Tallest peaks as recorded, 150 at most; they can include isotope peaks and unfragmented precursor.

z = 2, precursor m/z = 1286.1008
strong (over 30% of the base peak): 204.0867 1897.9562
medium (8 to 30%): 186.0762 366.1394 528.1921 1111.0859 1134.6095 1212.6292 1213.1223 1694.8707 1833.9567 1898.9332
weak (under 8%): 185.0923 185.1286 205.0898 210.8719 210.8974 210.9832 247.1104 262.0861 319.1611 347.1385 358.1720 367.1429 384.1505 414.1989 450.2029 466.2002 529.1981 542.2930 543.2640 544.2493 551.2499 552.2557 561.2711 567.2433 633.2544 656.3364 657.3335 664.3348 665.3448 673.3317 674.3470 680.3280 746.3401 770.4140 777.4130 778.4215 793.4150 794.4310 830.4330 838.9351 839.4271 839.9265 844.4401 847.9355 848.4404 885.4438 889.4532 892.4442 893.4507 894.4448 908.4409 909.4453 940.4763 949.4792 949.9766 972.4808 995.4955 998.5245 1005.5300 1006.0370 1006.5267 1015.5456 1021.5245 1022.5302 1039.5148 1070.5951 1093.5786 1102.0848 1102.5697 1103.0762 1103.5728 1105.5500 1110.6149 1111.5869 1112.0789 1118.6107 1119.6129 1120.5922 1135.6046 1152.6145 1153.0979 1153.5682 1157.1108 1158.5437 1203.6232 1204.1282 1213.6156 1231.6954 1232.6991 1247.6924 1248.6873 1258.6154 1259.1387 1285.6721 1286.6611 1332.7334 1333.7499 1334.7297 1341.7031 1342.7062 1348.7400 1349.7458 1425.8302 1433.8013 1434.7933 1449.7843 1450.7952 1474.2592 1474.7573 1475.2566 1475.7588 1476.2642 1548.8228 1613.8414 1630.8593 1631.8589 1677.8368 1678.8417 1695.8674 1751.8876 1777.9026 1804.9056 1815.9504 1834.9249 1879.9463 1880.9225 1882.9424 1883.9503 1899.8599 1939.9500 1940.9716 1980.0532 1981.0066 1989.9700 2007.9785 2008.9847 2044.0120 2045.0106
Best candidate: MN[+876.3223]TTILLDIITM[+15.9949]GDK
Match confidence: 90%
Mods: an N-glycan of composition HexNAc2Hex2Fuc1 on N2 and oxidation on M12
Calculated mass: 2570.1853 Da
Explained intensity: 54%
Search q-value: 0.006
Species: Psylliodes chrysocephalus
Peak labels: 186.08 = HexNAc-H2O oxonium, 204.09 = HexNAc oxonium, 205.09 = HexNAc oxonium isotope, 319.16 = y3, 347.14 = b3, 366.14 = HexHexNAc oxonium, 367.14 = HexHexNAc oxonium isotope, 466.20 = y4, 528.19 = Hex2HexNAc oxonium, 529.20 = Hex2HexNAc oxonium isotope, 543.26 = b5-H2O, 544.25 = b5-NH3, 567.24 = y5, 657.33 = b6-NH3, 680.33 = y6, 770.41 = b7-NH3, 793.42 = y7, 844.44 = y8-CH4SO, 847.94 = Y0++, 848.44 = Y0++ isotope, 885.44 = b8-NH3, 908.44 = y8, 909.45 = y8 isotope, 949.48 = Y1++, 949.98 = Y1++ isotope, 1015.55 = b9, 1021.52 = y9, 1022.53 = y9 isotope, 1110.61 = b10-H2O, 1134.61 = y10, 1135.60 = y10 isotope, 1247.69 = y11, 1248.69 = y11 isotope, 1348.74 = y12, 1349.75 = y12 isotope, 1449.78 = y13, 1450.80 = y13 isotope, 1694.87 = Y0, 1695.87 = Y0 isotope, 1897.96 = Y1, 2044.01 = Y1+Fuc, 2045.01 = Y1+Fuc isotope

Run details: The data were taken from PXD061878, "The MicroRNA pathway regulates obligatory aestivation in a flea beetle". Organism of origin: Psylliodes chrysocephalus. Experimental condition: material: whole body, adult females (pool of 4). The digest was prepared with trypsin. Instrument: Q Exactive, HCD.